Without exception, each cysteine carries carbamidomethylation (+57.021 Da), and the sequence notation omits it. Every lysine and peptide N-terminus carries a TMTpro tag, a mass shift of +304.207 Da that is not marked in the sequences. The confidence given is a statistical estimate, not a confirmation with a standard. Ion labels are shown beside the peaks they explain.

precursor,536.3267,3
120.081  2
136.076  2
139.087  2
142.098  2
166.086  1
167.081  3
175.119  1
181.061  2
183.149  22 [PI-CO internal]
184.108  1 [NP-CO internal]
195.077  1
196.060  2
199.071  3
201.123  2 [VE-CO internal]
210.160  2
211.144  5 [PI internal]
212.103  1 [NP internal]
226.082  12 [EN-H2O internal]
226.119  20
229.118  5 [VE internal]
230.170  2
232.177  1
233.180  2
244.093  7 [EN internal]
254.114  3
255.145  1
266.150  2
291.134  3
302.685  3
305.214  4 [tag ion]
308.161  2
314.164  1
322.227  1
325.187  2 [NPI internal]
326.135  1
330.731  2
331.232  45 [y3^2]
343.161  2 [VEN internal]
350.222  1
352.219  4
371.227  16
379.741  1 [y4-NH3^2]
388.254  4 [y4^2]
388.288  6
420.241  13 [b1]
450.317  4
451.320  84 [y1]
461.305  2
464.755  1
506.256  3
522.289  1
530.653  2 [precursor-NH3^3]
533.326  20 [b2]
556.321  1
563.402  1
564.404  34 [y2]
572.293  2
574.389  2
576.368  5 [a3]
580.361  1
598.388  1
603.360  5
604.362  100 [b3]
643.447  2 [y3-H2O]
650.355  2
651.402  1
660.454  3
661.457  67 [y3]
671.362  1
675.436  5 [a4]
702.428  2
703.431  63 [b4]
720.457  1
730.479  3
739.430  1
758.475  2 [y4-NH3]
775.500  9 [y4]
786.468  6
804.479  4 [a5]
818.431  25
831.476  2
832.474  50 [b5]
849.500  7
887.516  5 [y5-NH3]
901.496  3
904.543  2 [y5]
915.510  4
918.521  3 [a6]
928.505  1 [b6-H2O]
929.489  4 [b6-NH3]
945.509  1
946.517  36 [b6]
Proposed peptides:
#1 DLAVENPIK 0.99
Modifications: only the fixed ones
Elemental formula: C60[13C]14H125N13[15N]4O21
Calculated monoisotopic mass: 1605.9587 Da
Backbone bonds with an ion: 8 of 8
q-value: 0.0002

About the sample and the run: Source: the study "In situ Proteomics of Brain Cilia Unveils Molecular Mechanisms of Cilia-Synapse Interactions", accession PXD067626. Species sampled: Mus musculus. Conditions of this sample: extract: streptavidin-enriched biotinylated proteins; fraction: fraction 5. The proteins underwent trypsin digestion. The spectra were recorded with HCD fragmentation.